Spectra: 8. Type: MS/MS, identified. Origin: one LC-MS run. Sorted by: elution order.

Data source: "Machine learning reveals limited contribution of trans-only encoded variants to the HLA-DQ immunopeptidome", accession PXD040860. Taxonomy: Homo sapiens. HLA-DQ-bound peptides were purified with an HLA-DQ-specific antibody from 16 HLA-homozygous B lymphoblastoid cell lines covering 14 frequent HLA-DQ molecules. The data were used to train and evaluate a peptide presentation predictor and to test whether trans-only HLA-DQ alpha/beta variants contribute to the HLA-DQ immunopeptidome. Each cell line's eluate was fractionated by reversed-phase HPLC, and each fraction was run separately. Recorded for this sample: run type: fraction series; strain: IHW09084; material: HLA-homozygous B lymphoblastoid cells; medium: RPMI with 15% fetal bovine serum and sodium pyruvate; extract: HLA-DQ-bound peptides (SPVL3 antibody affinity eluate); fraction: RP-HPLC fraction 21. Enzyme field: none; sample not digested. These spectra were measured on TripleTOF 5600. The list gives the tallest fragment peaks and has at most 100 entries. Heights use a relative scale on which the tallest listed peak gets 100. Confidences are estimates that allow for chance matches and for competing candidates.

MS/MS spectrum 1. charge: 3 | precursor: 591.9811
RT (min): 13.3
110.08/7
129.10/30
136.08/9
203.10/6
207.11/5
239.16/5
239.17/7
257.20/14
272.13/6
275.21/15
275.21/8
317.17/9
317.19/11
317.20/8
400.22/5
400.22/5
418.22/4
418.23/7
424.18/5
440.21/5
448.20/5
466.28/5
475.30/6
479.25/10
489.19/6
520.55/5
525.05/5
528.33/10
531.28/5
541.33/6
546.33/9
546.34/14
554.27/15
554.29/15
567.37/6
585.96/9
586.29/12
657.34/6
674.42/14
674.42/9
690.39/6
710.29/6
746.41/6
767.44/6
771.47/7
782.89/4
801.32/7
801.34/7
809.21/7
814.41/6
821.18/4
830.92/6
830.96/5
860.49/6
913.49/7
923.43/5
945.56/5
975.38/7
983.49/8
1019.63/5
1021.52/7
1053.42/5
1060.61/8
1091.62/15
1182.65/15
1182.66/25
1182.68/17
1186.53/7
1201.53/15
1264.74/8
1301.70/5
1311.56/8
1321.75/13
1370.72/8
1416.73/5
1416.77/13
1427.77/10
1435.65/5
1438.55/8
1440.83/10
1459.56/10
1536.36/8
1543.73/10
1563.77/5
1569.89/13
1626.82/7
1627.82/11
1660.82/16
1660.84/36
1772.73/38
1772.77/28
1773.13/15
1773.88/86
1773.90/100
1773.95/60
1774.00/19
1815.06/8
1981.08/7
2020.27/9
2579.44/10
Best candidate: LPM[Oxidation]NEIEAWKAAEKK (confidence 0.90)
Fragment ions:
- 1660.84: y14
- 275.21: y2
- 674.42: y6
- 586.29: p-NH3^3
- 1627.82: b14
- 546.33: y5
- 830.92: y14^2
- 814.41: b14^2
- 860.49: y7
- 466.28: y8^2
- 1563.77: y13
- 1416.73: y12

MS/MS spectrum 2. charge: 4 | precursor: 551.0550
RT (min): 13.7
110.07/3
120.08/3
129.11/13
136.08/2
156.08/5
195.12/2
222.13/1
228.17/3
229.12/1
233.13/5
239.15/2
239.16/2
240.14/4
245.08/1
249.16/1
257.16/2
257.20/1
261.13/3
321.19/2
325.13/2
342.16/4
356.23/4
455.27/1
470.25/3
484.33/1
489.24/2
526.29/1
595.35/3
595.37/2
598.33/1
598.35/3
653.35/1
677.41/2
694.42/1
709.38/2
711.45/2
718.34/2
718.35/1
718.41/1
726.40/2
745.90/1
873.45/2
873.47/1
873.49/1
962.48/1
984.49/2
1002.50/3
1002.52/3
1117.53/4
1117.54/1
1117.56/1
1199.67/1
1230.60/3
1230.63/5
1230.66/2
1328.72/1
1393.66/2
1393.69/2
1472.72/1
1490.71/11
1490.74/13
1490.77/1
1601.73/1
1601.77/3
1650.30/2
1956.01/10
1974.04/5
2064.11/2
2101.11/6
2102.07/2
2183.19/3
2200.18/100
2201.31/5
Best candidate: VKQKVQPYLDEFQKKWH (confidence 0.99)
Fragment ions:
- 1490.74: y11
- 1956.01: y15-H2O
- 156.08: y1
- 1974.04: y15
- 1230.63: y9
- 356.23: b3
- 342.16: y2
- 1002.52: y7
- 598.35: y4
- 1601.77: y12-NH3
- 470.25: y3
- 228.17: b2
- 1393.69: y10
- 726.40: y5
- 984.49: y7-H2O
- 711.45: b6
- 709.38: y5-NH3
- 873.47: y6
- 1199.67: b10
- 1472.72: y11-H2O
- 1328.72: b11
- 1117.54: y8
- 484.33: b4
- 694.42: b6-NH3

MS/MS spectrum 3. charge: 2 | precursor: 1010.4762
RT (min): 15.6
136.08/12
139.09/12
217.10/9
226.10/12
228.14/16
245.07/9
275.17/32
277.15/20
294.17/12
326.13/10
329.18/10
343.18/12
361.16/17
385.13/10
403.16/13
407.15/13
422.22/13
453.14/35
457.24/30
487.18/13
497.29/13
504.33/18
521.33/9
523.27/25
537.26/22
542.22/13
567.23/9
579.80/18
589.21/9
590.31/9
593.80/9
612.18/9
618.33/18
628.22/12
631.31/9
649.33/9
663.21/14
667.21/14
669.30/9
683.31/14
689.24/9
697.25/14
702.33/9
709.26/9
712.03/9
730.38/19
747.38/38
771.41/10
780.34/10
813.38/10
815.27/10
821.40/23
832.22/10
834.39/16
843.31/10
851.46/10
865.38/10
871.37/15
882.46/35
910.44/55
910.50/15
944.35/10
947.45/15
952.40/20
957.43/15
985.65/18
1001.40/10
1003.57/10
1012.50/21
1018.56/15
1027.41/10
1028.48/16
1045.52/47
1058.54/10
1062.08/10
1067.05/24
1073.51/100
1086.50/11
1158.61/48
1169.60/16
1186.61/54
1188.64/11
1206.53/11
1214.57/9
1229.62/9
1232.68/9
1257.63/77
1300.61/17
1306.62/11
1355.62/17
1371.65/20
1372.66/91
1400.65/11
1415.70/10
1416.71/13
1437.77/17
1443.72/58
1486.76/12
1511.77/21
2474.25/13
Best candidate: RHPINEYYIADASEDQV (confidence 0.99)
Fragment ions:
- 1073.51: b8
- 1372.66: b11
- 1257.63: b10
- 1443.72: b12
- 910.44: b7
- 1186.61: b9
- 1045.52: a8
- 747.38: b6
- 882.46: a7
- 821.40: b14-H2O^2
- 537.26: b8^2
- 618.33: b5
- 1355.62: b11-NH3
- 361.16: y3
- 947.45: y9
- 1416.71: a12 isotope
- 407.15: int. NEY
- 294.17: b2
- 1415.70: a12
- 593.80: b9^2

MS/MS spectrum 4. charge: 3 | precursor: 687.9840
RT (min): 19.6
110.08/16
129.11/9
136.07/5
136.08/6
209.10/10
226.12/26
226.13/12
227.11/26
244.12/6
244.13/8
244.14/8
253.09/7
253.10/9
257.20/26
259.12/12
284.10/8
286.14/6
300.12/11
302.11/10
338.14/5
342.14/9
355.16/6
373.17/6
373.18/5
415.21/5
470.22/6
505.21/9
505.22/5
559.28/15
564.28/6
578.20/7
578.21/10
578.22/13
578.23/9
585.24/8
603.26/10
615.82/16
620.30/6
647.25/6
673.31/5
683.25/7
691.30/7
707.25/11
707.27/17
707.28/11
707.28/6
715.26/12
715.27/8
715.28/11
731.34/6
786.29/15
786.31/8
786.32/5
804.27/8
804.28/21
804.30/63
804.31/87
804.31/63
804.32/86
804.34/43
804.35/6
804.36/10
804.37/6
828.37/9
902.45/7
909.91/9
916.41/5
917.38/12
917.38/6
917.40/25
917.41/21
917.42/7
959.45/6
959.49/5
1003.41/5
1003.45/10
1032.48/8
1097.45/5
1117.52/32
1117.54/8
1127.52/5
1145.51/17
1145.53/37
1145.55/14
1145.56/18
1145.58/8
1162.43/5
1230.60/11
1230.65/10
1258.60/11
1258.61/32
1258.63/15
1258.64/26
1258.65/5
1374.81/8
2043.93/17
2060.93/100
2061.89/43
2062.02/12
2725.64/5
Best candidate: DKEETKDWILPSDYDHA (confidence 0.99)
Fragment ions:
- 804.31: y7
- 227.11: y2
- 226.12: b2-H2O
- 917.40: y8
- 707.27: y6
- 1258.63: b10
- 1145.55: b9
- 603.26: b5
- 828.37: b7-H2O
- 342.14: y3
- 909.91: y15^2
- 505.21: y4
- 244.13: b2
- 786.31: y7-H2O
- 1032.48: b8
- 585.24: b5-H2O
- 355.16: b3-H2O
- 373.17: b3
- 564.28: b9-H2O^2
- 1127.52: b9-H2O
- 136.07: imm Y

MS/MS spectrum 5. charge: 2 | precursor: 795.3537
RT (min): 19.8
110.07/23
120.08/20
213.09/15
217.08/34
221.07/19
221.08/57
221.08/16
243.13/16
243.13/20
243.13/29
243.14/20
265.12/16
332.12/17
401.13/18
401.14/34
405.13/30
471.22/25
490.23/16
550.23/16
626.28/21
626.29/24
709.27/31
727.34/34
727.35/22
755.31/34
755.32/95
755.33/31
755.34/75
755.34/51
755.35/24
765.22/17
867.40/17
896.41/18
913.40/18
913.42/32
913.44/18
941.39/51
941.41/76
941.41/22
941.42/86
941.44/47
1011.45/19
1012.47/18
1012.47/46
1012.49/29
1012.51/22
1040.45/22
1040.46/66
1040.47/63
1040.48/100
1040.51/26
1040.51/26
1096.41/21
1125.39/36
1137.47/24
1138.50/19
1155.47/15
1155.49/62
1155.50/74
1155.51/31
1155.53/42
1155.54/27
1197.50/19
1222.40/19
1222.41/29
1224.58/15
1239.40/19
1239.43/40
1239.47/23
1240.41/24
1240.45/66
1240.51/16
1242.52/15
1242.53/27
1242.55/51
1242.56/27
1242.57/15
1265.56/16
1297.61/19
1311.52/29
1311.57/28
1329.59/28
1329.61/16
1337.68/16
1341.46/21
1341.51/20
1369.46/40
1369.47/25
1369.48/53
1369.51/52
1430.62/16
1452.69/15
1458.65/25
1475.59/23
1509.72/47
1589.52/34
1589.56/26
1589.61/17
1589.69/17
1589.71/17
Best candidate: RPGGEEEWVDSSEL (confidence 0.90)
Fragment ions:
- 1040.48: b9
- 1242.55: b11
- 727.34: a7
- 913.42: a8
- 755.33: b7
- 1155.51: b10
- 243.13: y2-H2O
- 1012.49: a9
- 1311.57: b12-H2O
- 1329.59: b12
- 471.22: b8^2
- 626.29: b6
- 941.41: b8
- 1138.50: b10-NH3
- 1589.71: p
- 550.23: y5

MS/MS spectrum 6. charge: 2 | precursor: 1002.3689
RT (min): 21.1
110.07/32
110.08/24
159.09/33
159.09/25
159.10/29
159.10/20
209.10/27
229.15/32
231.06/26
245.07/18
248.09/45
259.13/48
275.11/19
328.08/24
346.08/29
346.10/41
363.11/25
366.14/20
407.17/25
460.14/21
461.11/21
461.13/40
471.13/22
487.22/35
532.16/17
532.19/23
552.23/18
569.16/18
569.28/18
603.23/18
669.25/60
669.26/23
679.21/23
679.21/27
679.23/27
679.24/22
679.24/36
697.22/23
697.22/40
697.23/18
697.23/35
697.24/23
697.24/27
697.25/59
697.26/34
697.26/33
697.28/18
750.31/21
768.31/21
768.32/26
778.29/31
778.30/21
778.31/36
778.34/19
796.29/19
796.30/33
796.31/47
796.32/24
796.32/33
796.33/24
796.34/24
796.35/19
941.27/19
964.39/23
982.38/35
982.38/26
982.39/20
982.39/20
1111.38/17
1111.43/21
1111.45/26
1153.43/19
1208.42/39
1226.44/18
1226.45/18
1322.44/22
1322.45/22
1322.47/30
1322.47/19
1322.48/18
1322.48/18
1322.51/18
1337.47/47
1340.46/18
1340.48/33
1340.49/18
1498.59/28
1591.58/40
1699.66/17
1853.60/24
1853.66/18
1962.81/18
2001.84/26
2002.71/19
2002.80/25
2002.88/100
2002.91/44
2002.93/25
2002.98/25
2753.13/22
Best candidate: EDEDAHVWEDNWDDDN (confidence 0.99)
Fragment ions:
- 796.31: b7
- 1208.42: y9
- 110.07: imm H
- 346.08: y3-NH3
- 697.24: b6
- 679.23: b6-H2O
- 231.06: y2-NH3
- 159.09: imm W
- 363.11: y3
- 964.39: b8-H2O
- 461.11: y4-NH3
- 460.14: y4-H2O
- 1111.43: b9
- 778.30: b7-H2O
- 982.39: b8
- 1340.49: b11
- 245.07: b2
- 1853.66: b15-H2O
- 1226.45: b10
- 1322.48: b11-H2O

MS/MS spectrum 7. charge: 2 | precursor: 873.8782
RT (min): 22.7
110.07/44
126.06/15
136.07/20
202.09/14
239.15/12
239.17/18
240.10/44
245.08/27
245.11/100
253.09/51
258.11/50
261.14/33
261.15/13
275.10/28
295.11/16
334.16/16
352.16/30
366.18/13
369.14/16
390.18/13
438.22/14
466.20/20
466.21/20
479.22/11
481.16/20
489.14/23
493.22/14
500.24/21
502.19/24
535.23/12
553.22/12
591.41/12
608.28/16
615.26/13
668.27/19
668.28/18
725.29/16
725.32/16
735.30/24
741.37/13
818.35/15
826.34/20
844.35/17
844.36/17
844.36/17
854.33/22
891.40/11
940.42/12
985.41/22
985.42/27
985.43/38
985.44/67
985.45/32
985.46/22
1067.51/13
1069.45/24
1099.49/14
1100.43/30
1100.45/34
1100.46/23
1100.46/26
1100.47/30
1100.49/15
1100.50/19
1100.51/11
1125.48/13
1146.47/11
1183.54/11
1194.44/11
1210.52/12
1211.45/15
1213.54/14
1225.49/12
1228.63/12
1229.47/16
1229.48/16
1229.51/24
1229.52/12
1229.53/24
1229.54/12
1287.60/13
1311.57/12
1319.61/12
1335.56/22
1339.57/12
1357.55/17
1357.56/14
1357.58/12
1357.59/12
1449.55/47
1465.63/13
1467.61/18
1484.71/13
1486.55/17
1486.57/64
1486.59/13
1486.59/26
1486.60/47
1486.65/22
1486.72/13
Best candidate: HDVNSDGFLDEQELE (confidence 0.99)
Fragment ions:
- 985.44: b9
- 253.09: b2
- 1486.60: b13
- 110.07: imm H
- 261.14: y2
- 352.16: b3
- 1100.46: b10
- 735.30: b13-NH3^2
- 1229.51: b11
- 854.33: b8-H2O
- 500.24: y4-H2O
- 466.21: b4
- 668.27: b6
- 725.29: b7
- 493.22: b9^2
- 1357.56: b12
- 390.18: y3
- 615.26: b11^2
- 1339.57: b12-H2O
- 535.23: b5-H2O

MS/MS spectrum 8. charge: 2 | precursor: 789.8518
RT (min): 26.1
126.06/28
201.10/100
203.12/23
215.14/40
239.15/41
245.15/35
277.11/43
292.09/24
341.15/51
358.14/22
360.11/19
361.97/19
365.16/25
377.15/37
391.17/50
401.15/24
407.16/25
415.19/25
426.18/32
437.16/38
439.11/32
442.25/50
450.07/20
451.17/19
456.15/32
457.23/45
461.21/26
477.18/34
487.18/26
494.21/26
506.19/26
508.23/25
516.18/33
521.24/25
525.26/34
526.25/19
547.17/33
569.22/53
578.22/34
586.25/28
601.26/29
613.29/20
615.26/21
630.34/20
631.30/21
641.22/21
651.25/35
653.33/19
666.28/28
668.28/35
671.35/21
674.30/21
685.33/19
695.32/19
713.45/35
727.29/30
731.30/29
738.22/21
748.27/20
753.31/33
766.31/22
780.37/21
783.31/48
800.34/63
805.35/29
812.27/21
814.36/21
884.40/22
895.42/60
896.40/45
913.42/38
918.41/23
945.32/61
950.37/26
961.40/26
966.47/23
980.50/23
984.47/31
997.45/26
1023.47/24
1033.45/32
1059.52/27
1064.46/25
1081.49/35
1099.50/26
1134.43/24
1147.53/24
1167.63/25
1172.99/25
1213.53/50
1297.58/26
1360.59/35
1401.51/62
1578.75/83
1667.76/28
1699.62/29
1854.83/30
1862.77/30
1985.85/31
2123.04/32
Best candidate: VDINNEDIADNFEA (confidence 0.99)
Fragment ions:
- 800.34: b7
- 895.42: b8-H2O
- 1213.53: b11
- 783.31: b7-NH3
- 896.40: b8-NH3
- 913.42: b8
- 1081.49: b10-H2O
- 668.28: b6-NH3
- 1360.59: b12
- 578.22: y5-NH3
- 984.47: b9
- 666.28: y6
- 1099.50: b10
- 966.47: b9-H2O
- 685.33: b6